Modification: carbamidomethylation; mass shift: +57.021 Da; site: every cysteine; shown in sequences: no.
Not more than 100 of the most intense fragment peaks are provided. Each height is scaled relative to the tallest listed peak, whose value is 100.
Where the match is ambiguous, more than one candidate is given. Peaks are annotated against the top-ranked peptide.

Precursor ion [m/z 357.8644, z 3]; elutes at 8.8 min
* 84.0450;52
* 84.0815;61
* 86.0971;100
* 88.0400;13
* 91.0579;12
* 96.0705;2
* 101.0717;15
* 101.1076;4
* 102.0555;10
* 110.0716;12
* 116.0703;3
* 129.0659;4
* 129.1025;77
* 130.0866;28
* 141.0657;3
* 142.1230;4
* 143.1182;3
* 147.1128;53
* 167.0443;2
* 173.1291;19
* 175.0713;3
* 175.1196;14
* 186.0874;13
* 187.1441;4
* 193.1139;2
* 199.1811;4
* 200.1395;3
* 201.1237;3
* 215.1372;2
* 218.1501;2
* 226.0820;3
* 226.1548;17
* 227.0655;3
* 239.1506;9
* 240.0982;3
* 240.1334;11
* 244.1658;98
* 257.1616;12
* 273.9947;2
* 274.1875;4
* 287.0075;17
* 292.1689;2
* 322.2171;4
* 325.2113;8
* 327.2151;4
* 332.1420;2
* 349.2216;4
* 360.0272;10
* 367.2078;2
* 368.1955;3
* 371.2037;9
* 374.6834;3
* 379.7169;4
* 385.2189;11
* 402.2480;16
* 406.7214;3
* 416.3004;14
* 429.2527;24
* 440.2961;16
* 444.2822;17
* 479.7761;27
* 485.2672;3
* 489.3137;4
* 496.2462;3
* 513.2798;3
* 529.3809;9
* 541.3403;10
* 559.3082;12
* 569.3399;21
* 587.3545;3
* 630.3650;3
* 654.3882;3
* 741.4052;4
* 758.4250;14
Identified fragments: 147.1128: y1 +K, 244.1658: y2 +P, 444.2822: y4 +SL, 559.3082: y5 +D, 257.1616: b2 +KQ, 385.2189: b3 +Q, 193.1139: b3++, 513.2798: b4 +Q, 129.1025: y1-H2O, 130.0866: y1-NH3, 226.1548: y2-H2O, 239.1506: b2-H2O, 240.1334: b2-NH3, 367.2078: b3-H2O, 368.1955: b3-NH3, 496.2462: b4-NH3, 101.1076: a1, 84.0450: imm. Q-NH3, 84.0815: imm. K-NH3, 86.0971: imm. L/I, 88.0400: imm. D, 101.0717: imm. Q
Possible identities:
  KQQQDSLPK: secure
Modifications: none
Elemental formula: C45H78N14O16
Calculated mass: 1070.5720 Da
Mass error: -0.6 ppm
Share of listed intensity explained: 61%
Bonds covered: 6 of 8

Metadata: Peptides were generated by digestion with trypsin. Data were collected on Q Exactive HF.